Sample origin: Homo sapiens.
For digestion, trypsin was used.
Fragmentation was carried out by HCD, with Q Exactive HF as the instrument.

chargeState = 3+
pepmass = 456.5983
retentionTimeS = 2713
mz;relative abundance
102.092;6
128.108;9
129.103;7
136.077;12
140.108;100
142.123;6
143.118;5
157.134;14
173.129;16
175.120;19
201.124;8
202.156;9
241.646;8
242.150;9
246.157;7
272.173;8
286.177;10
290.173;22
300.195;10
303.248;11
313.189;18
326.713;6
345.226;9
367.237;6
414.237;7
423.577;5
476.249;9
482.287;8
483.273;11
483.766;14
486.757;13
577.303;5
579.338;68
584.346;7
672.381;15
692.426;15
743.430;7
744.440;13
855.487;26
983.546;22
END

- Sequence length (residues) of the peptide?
  Residue count: 11.

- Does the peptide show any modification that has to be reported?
  Yes, the following: propionylation on K3.

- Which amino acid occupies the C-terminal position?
  Arginine (R).

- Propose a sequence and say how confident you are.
  VTK(+56.03)QYLPHVAR, 0.90

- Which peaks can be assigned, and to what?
  136.077 imm. Y, 173.129 a2, 175.120 y1, 201.124 b2, 241.646 y4^2+, 246.157 y2, 286.177 internal TK(+56.03), 290.173 y5^2+, 313.189 internal K(+56.03)Q, 345.226 y3, 367.237 b3-H2O, 414.237 internal TK(+56.03)Q, 423.577 y10^3+, 476.249 internal K(+56.03)QY, 482.287 y4, 483.766 y8-NH3^2+, 577.303 internal TK(+56.03)QY, 579.338 y5, 692.426 y6, 855.487 y7, 983.546 y8